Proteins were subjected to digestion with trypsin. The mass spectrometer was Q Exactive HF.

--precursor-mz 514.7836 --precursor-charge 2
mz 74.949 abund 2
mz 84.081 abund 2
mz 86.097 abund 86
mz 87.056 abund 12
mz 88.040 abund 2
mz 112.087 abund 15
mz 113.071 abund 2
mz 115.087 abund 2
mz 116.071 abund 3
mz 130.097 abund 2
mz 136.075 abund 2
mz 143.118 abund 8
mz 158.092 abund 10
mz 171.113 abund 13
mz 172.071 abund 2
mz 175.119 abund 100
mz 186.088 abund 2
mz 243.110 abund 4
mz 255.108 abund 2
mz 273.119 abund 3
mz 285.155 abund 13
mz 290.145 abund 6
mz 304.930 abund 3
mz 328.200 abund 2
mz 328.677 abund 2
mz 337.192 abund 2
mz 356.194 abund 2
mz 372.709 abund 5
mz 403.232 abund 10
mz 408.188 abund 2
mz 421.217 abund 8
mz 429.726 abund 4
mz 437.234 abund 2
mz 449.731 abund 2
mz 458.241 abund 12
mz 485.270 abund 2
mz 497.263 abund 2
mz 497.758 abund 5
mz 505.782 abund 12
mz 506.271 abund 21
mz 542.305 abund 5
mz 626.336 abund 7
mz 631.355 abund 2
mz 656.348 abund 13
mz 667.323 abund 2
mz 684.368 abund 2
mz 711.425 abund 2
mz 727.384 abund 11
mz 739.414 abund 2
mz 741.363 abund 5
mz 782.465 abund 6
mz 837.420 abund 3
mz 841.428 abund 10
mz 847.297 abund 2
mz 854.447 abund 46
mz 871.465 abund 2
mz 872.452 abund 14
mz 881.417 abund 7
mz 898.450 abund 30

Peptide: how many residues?
9 residues.

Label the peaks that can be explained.
y1	175.119
y2	290.145
y3	403.232
y5++	337.192
y6++	372.709
y7++	429.726
y8++	458.241
b2	171.113
b3	285.155
b4	356.194
b6	626.336
b7	739.414
b8	854.447
y1-NH3	158.092
y2-NH3	273.119
y4-NH3	542.305
y5-NH3	656.348
y5-NH3++	328.677
y6-NH3	727.384
y7-NH3	841.428
y7-NH3++	421.217
y8-NH3	898.450
y8-NH3++	449.731
b8-NH3	837.420
a2	143.118
a4	328.200
a7	711.425
p-H2O++	505.782
p-NH3++	506.271
int GN	172.071
int NA	186.088
int GNA	243.110
Imm-L/I	86.097
Imm-N	87.056
Imm-R-NH3	112.087

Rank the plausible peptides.
LGNANRLN(+0.98)R [0.99]